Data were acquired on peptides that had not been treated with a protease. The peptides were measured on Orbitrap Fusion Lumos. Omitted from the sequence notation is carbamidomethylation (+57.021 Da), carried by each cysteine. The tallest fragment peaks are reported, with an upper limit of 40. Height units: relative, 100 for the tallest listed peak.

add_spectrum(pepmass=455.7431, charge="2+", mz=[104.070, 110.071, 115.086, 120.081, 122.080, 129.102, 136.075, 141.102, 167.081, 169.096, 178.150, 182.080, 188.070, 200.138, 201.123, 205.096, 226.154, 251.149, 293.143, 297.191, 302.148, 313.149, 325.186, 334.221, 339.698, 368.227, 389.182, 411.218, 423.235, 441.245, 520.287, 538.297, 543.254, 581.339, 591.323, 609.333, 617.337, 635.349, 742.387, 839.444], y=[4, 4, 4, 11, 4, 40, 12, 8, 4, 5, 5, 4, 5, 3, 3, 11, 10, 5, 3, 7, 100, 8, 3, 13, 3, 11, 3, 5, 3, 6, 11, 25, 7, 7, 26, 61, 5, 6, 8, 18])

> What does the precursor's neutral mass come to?
That works out to 909.472 Da: (m/z − 1.00728) × 2.

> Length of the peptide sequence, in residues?
A total of 9 residues.

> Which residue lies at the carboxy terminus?
The residue is tryptophan (W).

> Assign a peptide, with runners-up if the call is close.
APKAPGSPW (prob. 0.99)

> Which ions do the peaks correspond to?
141.102 is a(2); 169.096 is b(2); 200.138 is internal KA; 205.096 is y(1); 226.154 is internal PK; 297.191 is b(3); 302.148 is y(2); 313.149 is internal APGS; 368.227 is b(4); 389.182 is y(3); 411.218 is y(8)-H2O^2+; 538.297 is internal PKAPGS; 543.254 is y(5); 581.339 is a(7); 591.323 is b(7)-H2O; 609.333 is b(7); 742.387 is y(7); 839.444 is y(8)